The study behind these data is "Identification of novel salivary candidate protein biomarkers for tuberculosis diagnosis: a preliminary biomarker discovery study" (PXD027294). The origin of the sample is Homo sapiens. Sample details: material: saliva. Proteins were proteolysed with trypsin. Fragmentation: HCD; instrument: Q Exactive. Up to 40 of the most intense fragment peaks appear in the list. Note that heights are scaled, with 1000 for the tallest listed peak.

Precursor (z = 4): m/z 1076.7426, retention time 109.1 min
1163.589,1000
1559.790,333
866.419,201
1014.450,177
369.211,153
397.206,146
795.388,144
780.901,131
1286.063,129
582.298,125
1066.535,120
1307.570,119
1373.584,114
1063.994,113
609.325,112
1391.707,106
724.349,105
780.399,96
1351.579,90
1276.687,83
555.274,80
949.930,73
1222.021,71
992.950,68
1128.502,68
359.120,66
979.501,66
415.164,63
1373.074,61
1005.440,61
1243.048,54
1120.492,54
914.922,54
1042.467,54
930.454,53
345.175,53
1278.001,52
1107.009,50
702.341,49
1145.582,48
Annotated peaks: 609.33 is y5, 724.35 is y6 +D, 795.39 is y7 +A, 866.42 is y8 +A, 979.50 is y9 +L, 1066.54 is y10 +S, 1163.59 is y11 +P, 582.30 is y11^2, 1276.69 is y12 +L, 1391.71 is y13 +D, 1559.79 is y15 +PA, 780.40 is y15^2, 949.93 is b15^2, 1014.45 is b16^2 +E, 1063.99 is b17^2 +V, 1128.50 is b18^2 +E, 1243.05 is b20^2 +ND, 1307.57 is b21^2 +E, 1373.07 is b22^2 +M, 345.18 is y3-18, 1145.58 is y11-18, 1005.44 is b16-18^2, 359.12 is END internal, 369.21 is PSLA internal, 397.21 is PADL internal, 415.16 is MPAD internal, 555.27 is PSLAAD internal, 780.90 is y15^2 13C, 1373.58 is b22^2 13C
Likeliest peptide: EC[Carbamidomethyl]C[Carbamidomethyl]EKPLLEK[Carbamyl]SHC[Carbamidomethyl]IAEVENDEMPADLPSLAADFVESK, 0.20; EC[Carbamidomethyl]C[Carbamidomethyl]EK[Carbamyl]PLLEKSHC[Carbamidomethyl]IAEVENDEMPADLPSLAADFVESK, 0.15; none of these, 0.65